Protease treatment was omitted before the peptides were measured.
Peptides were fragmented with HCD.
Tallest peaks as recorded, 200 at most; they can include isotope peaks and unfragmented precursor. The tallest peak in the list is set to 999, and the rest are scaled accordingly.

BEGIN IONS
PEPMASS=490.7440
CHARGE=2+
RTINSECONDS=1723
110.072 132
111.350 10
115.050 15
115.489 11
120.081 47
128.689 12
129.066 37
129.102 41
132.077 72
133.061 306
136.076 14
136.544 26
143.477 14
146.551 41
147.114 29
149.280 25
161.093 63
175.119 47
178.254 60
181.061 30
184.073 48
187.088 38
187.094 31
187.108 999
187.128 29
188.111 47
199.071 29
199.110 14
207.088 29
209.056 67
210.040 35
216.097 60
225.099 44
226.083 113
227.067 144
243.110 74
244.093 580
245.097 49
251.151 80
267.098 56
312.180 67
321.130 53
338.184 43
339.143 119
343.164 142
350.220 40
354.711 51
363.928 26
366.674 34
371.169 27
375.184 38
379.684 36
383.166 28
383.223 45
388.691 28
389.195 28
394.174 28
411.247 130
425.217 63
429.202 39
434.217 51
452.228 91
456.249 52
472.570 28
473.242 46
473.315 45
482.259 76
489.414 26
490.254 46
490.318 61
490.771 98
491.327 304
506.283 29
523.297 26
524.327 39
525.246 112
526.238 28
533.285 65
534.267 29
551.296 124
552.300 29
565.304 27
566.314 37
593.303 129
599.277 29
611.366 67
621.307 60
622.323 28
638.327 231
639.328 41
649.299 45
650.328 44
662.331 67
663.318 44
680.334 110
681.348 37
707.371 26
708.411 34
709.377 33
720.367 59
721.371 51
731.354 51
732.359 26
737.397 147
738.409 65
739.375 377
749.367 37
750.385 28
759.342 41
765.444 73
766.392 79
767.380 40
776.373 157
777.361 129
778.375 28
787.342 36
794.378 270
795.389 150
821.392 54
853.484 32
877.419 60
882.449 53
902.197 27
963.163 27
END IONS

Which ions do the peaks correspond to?
187.108 y2
525.246 y5
638.327 y6
737.397 y7
244.093 b2
343.164 b3
456.249 b4
593.303 b5
680.334 b6
794.378 b7
621.307 y6-NH3
720.367 y7-NH3
226.083 b2-H2O
227.067 b2-NH3
662.331 b6-H2O
663.318 b6-NH3
776.373 b7-H2O
777.361 b7-NH3
388.691 b7-H2O²⁺
216.097 a2
207.088 internal HS-H2O
225.099 internal HS
251.151 internal IH
321.130 internal HSN-H2O
338.184 internal IHS
339.143 internal HSN
350.220 internal VIH
452.228 internal IHSN
110.072 H immonium
188.111 y2 M+1
245.097 b2 M+1
389.195 b7-H2O²⁺ M+1
639.328 y6 M+1
721.371 y7-NH3 M+1

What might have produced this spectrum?
DQVIHSNPA (confidence 99%)